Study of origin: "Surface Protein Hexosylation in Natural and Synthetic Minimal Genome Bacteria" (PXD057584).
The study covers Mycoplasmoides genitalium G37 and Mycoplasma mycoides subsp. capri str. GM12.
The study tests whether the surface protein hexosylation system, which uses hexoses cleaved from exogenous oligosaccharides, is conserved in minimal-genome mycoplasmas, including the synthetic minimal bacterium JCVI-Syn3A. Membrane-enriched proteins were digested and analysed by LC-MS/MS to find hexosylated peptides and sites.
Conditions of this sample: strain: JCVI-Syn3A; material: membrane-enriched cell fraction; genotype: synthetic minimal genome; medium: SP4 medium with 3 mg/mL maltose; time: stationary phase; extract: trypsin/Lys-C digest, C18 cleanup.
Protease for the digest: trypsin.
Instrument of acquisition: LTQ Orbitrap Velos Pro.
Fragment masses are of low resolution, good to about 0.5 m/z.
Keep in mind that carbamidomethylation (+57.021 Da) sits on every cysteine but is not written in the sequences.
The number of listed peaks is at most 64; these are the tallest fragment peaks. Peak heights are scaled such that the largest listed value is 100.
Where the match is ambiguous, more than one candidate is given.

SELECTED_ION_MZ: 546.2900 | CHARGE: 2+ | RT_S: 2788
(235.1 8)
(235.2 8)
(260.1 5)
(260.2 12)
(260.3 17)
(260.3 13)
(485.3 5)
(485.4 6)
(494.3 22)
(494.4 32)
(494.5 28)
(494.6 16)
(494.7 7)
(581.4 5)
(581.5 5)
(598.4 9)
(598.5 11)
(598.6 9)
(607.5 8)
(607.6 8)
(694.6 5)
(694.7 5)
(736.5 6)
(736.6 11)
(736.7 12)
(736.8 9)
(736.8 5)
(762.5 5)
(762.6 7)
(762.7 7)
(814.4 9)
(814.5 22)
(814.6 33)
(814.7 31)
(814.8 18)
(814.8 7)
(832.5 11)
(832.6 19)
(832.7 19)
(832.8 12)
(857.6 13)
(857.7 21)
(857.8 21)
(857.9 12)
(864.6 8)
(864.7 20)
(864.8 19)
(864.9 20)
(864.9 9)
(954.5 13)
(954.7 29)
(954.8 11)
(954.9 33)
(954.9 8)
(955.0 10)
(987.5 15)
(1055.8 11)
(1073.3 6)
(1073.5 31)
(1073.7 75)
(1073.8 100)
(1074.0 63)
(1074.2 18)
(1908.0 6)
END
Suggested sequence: INQEIPSYK
Chance of being right: 70%
Other possibilities: something else, probability 30%
Neutral mass: 1090.565 Da
Annotated peaks: 485.4 b4; 494.4 y4; 581.4 b5-NH3; 598.5 b5; 607.5 y5; 736.7 y6; 864.9 y7